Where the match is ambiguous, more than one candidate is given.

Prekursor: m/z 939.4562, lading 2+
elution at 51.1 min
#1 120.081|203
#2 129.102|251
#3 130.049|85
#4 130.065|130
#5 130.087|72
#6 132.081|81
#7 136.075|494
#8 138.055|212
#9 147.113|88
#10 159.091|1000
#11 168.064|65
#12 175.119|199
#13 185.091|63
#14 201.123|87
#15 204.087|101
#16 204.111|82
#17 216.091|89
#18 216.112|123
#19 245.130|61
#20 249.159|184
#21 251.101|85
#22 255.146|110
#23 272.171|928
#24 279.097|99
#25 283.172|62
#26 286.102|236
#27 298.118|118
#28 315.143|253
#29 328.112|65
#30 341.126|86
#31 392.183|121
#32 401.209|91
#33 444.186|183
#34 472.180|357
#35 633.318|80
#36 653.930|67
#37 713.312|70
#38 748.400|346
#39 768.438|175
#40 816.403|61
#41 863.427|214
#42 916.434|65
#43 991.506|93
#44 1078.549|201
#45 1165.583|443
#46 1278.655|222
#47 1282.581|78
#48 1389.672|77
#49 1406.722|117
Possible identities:
#1 (+42.01)-AGDWQLSSKDAYIEPR (confident)
Formula: C83H124N22O28
Theoretical neutral mass: 1876.8955 Da
Error: +1.2 ppm
Matched intensity: 64%
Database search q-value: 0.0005
Source protein: Cyanovirin-N domain-containing protein (AFUB_095010, B0YDB8)
Protein positions: 2-17
Measured neutral mass: 1876.898 Da
Residues the ladder does not order: A1-D3, A11-I13
Marked peaks: y1 = 175.119; y2 = 272.171; y3 = 401.209; y6 = 748.400; y7 = 863.427; y8 = 991.506; y9 = 1078.549; y10 = 1165.583; y11 = 1278.655; y12 = 1406.722; b3 = 286.102; b4 = 472.180; b6 = 713.312; y2-NH3 = 255.146; a4 = 444.186; internal-LS = 201.123; internal-WQ = 315.143; immonium Y = 136.075; immonium W = 159.091

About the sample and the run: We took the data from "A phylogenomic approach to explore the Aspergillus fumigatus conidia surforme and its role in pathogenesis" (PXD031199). Sample conditions: material: conidial surface peptides (trypsin shaving); medium: potato dextrose agar. Proteins were proteolysed with trypsin. MS used: Q Exactive HF.